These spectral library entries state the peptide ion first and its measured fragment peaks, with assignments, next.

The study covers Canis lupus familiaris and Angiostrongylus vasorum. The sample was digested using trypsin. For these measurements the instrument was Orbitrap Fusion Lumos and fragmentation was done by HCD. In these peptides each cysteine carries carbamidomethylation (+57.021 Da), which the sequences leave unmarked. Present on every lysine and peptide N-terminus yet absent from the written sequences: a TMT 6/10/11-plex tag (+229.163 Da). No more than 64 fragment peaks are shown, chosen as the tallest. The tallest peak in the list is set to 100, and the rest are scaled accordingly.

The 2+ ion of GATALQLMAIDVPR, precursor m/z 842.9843
104.0526 5 imm M
110.0709 9
120.0803 4
136.0751 8
159.0911 6
175.1181 35 y1
178.2774 58
178.2840 13
230.1495 5
230.1624 5
230.1691 70 cleaved tag
255.1440 40 y2-NH3
272.1706 48 y2
287.1907 10 b1
313.2430 5
322.2010 10
330.2327 14 a2
343.2074 16
358.2274 20 b2
371.2388 100 y3
371.2573 7
386.2303 26
386.2592 5
431.1955 6 int. MAID
431.2814 7 a3
442.7725 19
458.2346 9
459.2744 22 b3
486.2656 10 y4
502.3172 9 a4
530.3120 38 b4
536.3293 4
545.3093 8
615.4042 5 a5
643.3961 34 b5
660.4213 6
693.3817 6
756.3256 4
771.4536 51 b6
801.4252 11 y7
884.5380 39 b7
914.5098 8 y8
1015.5792 25 b8
1042.5706 14 y9
1086.6147 24 b9
1155.6511 19 y10
1162.2518 5
1199.6985 13 b10
1226.6913 17 y11
1314.7252 41 b11
1327.7349 19 y12
1342.5900 5
1413.7975 8 b12
1436.4246 5
1455.7917 15
1479.9374 5
1509.8018 5
1526.6672 10
1526.8295 37
1527.6710 14
1527.8284 69
1529.7020 7
1529.8417 27
1530.8418 36
Assignment confidence: 99%